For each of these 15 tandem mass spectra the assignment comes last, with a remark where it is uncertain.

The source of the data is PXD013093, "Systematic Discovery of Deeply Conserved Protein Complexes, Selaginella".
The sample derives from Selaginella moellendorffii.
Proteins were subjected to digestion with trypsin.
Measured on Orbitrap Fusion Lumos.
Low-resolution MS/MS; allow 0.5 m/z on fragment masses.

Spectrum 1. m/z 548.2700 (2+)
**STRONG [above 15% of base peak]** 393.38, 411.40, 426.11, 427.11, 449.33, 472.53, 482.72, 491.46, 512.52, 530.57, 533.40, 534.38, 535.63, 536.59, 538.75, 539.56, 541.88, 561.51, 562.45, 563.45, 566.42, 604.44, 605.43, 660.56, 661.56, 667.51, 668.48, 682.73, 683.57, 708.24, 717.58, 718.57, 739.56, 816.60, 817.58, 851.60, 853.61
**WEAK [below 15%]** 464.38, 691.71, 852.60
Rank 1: EISVTFDER 90%
Molecular formula: C47H74N12O18
Neutral mass: 1094.525 Da
Fragment ions: 566.42 y4; 667.51 y5; 853.61 y7; 530.57 b5; 411.40 b4-H2O; 512.52 b5-H2O; 539.56 prec-H2O(2+); 668.48 y5+i

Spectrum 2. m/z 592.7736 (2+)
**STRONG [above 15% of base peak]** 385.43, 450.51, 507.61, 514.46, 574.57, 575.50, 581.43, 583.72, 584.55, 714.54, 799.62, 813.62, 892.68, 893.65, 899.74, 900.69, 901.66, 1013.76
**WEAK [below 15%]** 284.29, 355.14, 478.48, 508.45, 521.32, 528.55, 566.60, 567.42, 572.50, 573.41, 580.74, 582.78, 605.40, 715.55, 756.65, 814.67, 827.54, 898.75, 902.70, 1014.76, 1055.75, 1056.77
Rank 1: DNQLM[Oxidation]QYTR 98%
Molecular formula: C48H77N15O18S
Neutral mass: 1183.533 Da
Fragment ions: 567.42 y4; 284.29 y4(2+); 714.54 y5; 827.54 y6; 478.48 y7(2+); 583.72 prec-H2O(2+); 715.55 y5+i

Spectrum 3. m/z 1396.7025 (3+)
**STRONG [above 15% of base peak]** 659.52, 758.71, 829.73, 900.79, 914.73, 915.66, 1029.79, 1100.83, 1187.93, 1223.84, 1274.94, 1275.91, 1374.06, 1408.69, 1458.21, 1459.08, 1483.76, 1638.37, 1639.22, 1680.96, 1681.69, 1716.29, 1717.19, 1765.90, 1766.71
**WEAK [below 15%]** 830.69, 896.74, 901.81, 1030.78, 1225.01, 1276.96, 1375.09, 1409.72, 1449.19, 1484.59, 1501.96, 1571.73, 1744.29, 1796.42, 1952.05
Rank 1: FAVLDGPTIPIVGEGEAEANDSYVEQLVSSAEAAVEEIIR 90%
Molecular formula: C184H291N45O66
Neutral mass: 4187.086 Da
Fragment ions: 659.52 y5; 758.71 y6; 829.73 y7; 900.79 y8; 1029.79 y9; 1100.83 y10; 1187.93 y11; 1274.94 y12; 1374.06 y13; 1744.29 y16; 914.73 b9; 1458.21 b28(2+); 1716.29 b34(2+); 896.74 b9-H2O; 1449.19 b28-H2O(2+); 1571.73 b31-H2O(2+); 830.69 y7+i; 901.81 y8+i; 915.66 b9+i; 1030.78 y9+i; 1275.91 y12+i; 1375.09 y13+i

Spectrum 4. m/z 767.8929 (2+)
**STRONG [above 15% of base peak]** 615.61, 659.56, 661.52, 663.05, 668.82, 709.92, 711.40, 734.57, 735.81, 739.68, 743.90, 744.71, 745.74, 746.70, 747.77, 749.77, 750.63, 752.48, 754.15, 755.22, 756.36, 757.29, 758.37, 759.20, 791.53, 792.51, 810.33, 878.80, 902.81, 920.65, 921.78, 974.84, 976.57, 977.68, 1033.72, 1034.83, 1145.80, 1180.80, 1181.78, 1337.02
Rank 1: VVGVFLEGGSAEENK 99%
Molecular formula: C67H107N17O24
Neutral mass: 1533.771 Da
Fragment ions: 734.57 y7; 791.53 y8; 920.65 y9; 1033.72 y10; 1180.80 y11; 615.61 b6; 744.71 b7; 1145.80 b12; 659.56 y6-H2O; 759.20 prec-H2O(2+); 745.74 b7+i; 792.51 y8+i; 921.78 y9+i; 1034.83 y10+i; 1181.78 y11+i

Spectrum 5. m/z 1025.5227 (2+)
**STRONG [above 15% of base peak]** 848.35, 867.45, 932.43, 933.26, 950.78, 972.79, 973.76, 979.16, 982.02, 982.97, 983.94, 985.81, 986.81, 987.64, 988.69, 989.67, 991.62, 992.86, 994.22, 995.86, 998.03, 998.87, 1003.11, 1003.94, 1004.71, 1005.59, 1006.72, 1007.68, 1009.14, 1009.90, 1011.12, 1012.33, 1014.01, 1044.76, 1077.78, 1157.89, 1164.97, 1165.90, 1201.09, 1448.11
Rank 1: AVVTYTEELAQEQALAADK 60%
Neutral mass: 2049.031 Da
Fragment ions: 973.76 y9; 1044.76 y10; 1157.89 y11; 1006.72 b9; 1077.78 b10; 988.69 b9-H2O

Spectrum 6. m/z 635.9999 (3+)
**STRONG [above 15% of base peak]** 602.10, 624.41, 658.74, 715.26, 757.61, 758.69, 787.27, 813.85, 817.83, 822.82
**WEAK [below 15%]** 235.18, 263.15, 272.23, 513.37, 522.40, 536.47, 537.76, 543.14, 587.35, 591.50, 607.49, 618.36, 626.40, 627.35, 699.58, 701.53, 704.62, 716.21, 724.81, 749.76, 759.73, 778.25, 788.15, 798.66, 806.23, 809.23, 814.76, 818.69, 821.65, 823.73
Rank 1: DFAGSLIKPGVTTDEIDK 99%
Molecular formula: C84H136N20O30
Neutral mass: 1904.978 Da
Fragment ions: 537.76 y10(2+); 602.10 y11(2+); 658.74 y12(2+); 715.26 y13(2+); 758.69 y14(2+); 787.27 y15(2+); 263.15 b2; 757.61 b15-H2O(2+); 235.18 a2; 822.82 y16(2+) or b16(2+)

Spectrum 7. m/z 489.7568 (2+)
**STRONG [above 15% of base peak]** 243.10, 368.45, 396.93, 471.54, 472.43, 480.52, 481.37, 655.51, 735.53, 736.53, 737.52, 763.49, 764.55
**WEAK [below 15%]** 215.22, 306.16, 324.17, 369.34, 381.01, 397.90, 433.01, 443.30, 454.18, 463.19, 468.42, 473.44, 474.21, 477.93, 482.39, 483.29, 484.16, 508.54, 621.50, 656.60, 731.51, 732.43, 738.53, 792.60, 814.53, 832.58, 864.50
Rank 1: GEHFFITK 99%
Molecular formula: C47H67N11O12
Neutral mass: 977.499 Da
Fragment ions: 508.54 y4; 655.51 y5; 792.60 y6; 396.93 y6(2+); 324.17 b3; 731.51 b6; 832.58 b7; 306.16 b3-H2O; 814.53 b7-H2O; 443.30 a4; 480.52 prec-H2O(2+); 656.60 y5+i

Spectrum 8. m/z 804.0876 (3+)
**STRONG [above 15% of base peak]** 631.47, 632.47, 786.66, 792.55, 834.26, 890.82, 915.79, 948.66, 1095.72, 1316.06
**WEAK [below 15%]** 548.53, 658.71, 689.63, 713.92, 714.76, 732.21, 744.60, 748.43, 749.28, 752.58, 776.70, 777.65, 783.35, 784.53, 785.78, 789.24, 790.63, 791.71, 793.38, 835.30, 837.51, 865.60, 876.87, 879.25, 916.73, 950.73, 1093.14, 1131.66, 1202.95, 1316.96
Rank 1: LIGIEYIISEALFM[Oxidation]GLPEEEK 90%
Molecular formula: C111H176N22O35S
Neutral mass: 2409.241 Da
Fragment ions: 631.47 y5; 744.60 y6; 948.66 y8; 1095.72 y9; 548.53 y9(2+); 748.43 y13(2+); 689.63 b6; 915.79 b8; 1202.95 b11; 1316.06 b12; 658.71 b12(2+); 732.21 b13(2+); 834.26 b15(2+); 890.82 b16(2+); 632.47 y5+i; 916.73 b8+i; 1316.96 b12+i

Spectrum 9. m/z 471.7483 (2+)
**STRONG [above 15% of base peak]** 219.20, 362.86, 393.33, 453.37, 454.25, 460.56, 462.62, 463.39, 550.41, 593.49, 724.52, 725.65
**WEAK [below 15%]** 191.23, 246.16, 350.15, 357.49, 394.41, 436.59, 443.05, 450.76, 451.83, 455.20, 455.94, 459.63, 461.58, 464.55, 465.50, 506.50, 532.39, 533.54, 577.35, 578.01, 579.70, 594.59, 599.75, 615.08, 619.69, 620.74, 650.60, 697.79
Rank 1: AFMSLFAR 99%
Molecular formula: C44H67N11O10S
Neutral mass: 941.482 Da
Fragment ions: 246.16 y2; 393.33 y3; 506.50 y4; 593.49 y5; 724.52 y6; 362.86 y6(2+); 436.59 y7(2+); 219.20 b2; 350.15 b3; 550.41 b5; 532.39 b5-H2O; 191.23 a2; 462.62 prec-H2O(2+); 394.41 y3+i; 533.54 b5-H2O+i; 594.59 y5+i; 725.65 y6+i

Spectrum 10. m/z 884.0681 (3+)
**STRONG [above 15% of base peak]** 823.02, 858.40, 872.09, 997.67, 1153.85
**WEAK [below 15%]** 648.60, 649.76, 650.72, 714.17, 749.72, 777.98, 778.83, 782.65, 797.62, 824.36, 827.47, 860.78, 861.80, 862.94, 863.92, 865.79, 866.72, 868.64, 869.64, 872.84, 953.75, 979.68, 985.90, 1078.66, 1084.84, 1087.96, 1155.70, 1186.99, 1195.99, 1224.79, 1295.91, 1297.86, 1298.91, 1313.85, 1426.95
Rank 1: FLSEFEAEMASALAGVEAEM[Oxidation]ESGTK 99%
Molecular formula: C113H176N26O43S2
Neutral mass: 2649.182 Da
Fragment ions: 797.62 y7; 868.64 y8; 997.67 y9; 1153.85 y11; 1224.79 y12; 1087.96 y21(2+); 1195.99 y23(2+); 953.75 b8; 1084.84 b9; 1155.70 b10; 1313.85 b12; 1426.95 b13; 714.17 b13(2+); 749.72 b14(2+); 777.98 b15(2+); 827.47 b16(2+); 979.68 y9-H2O; 1186.99 y23-H2O(2+); 648.60 b12-H2O(2+); 869.64 y8+i

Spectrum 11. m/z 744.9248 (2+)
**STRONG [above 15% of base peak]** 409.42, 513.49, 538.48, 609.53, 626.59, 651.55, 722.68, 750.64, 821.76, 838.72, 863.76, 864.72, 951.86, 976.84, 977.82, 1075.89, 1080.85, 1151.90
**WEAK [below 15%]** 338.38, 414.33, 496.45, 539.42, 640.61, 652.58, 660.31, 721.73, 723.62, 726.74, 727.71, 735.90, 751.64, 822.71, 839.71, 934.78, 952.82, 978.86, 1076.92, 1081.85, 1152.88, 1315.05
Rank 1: VANEVLIVIEAYR 99%
Molecular formula: C68H113N17O20
Neutral mass: 1487.835 Da
Fragment ions: 338.38 y2; 409.42 y3; 538.48 y4; 651.55 y5; 750.64 y6; 863.76 y7; 976.84 y8; 1075.89 y9; 660.31 y11(2+); 414.33 b4; 513.49 b5; 626.59 b6; 838.72 b8; 951.86 b9; 1080.85 b10; 1151.90 b11; 1315.05 b12; 496.45 b5-NH3; 609.53 b6-NH3; 721.73 b7-H2O; 821.76 b8-NH3; 934.78 b9-NH3; 539.42 y4+i; 652.58 y5+i; 751.64 y6+i; 822.71 b8-NH3+i; 839.71 b8+i; 864.72 y7+i; 952.82 b9+i; 977.82 y8+i; 1076.92 y9+i; 1081.85 b10+i; 1152.88 b11+i

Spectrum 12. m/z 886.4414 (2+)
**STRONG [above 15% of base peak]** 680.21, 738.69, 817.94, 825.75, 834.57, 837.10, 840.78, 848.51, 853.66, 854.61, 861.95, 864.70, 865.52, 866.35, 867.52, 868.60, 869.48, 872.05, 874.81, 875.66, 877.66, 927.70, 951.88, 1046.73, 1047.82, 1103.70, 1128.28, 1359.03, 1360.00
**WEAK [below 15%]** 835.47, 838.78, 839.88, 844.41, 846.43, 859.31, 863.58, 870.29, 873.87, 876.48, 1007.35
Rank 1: EGNLPSAGPPNPSEHLR 90%
Molecular formula: C75H118N24O26
Neutral mass: 1770.868 Da
Fragment ions: 738.69 y6; 1046.73 y9; 1103.70 y10; 1359.03 y13; 680.21 y13(2+); 877.66 prec-H2O(2+); 1360.00 y13+i

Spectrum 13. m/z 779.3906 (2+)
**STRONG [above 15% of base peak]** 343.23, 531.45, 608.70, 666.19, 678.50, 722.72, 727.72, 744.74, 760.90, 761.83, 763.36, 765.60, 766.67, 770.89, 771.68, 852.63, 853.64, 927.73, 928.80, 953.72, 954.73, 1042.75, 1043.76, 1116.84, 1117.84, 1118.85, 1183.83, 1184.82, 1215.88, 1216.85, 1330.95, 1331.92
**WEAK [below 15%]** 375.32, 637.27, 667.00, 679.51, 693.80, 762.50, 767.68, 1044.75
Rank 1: NIDVYTSSFRPMK 99%
Molecular formula: C69H108N18O21S
Neutral mass: 1556.767 Da
Fragment ions: 375.32 y3; 531.45 y4; 678.50 y5; 765.60 y6; 852.63 y7; 953.72 y8; 1116.84 y9; 1215.88 y10; 608.70 y10(2+); 1330.95 y11; 666.19 y11(2+); 722.72 y12(2+); 343.23 b3; 1183.83 b10; 766.67 y6+i; 853.64 y7+i; 954.73 y8+i; 1117.84 y9+i; 1184.82 b10+i; 1331.92 y11+i

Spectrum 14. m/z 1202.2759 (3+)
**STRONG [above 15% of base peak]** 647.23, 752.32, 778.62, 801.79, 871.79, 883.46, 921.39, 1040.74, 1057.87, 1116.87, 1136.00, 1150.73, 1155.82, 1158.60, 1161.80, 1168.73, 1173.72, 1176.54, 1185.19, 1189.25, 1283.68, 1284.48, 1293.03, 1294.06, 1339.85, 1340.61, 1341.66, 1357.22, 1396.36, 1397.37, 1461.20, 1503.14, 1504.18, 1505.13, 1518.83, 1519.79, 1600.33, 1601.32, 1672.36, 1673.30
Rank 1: VYGSYDELLDDDAVDAVYVPLPTGLHLEWVLK 90%
Molecular formula: C168H250N36O52
Neutral mass: 3603.806 Da
Fragment ions: 1293.03 y11; 647.23 y11(2+); 1503.14 y13; 752.32 y13(2+); 801.79 y14(2+); 883.46 y15(2+); 1339.85 y24(2+); 1396.36 y25(2+); 1461.20 y26(2+); 1040.74 b9; 1155.82 b10; 871.79 b16(2+); 921.39 b17(2+); 1294.06 y11+i; 1504.18 y13+i

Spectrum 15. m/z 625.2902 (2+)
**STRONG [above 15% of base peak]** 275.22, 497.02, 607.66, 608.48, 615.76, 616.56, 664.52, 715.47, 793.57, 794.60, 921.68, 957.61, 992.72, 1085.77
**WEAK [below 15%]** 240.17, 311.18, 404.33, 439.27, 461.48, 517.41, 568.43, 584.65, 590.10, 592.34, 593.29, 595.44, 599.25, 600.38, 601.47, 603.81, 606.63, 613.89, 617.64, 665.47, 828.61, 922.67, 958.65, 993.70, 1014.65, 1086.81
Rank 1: EQAQEM[Oxidation]LEGAK 99%
Molecular formula: C50H84N14O21S
Neutral mass: 1248.566 Da
Fragment ions: 275.22 y3; 404.33 y4; 517.41 y5; 664.52 y6; 793.57 y7; 921.68 y8; 461.48 y8(2+); 992.72 y9; 497.02 y9(2+); 240.17 b2-H2O; 311.18 b3-H2O; 439.27 b4-H2O; 568.43 b5-H2O; 715.47 b6-H2O; 828.61 b7-H2O; 957.61 b8-H2O; 1014.65 b9-H2O; 1085.77 b10-H2O; 616.56 prec-H2O(2+); 665.47 y6+i; 794.60 y7+i; 922.67 y8+i; 958.65 b8-H2O+i; 993.70 y9+i; 1086.81 b10-H2O+i